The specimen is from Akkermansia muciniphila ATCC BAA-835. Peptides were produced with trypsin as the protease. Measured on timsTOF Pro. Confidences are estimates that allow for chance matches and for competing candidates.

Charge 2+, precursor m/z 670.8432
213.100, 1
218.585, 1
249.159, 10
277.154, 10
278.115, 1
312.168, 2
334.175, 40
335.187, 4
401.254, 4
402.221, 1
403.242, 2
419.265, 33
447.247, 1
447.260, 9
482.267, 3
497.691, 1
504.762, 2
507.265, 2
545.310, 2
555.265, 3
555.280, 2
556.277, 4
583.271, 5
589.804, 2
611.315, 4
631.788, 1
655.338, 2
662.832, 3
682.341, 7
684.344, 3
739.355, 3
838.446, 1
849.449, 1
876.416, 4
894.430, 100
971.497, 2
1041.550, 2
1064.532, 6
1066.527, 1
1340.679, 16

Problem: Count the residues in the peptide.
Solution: It has 13 residues.

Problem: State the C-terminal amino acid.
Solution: Histidine, i.e. H.

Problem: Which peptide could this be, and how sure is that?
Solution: YLGIPGEEGLVGH, very high, 99%

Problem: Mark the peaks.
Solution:
213.10 → y2
249.16 → a2
277.15 → b2
312.17 → y3
334.18 → b3
419.27 → a4
447.26 → b4
482.27 → y5
583.27 → internal-PGEEGL
611.32 → y6
876.42 → y9-H2O
894.43 → y9
1064.53 → y11
1340.68 → precursor

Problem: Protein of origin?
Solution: Thioredoxin reductase (Amuc_1269, B2URK9), residues 117 to 129.

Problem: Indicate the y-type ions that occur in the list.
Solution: y2, y3, y5, y6, y9 and y11.

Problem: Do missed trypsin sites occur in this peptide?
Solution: None.

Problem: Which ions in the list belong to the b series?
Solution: b2, b3 and b4.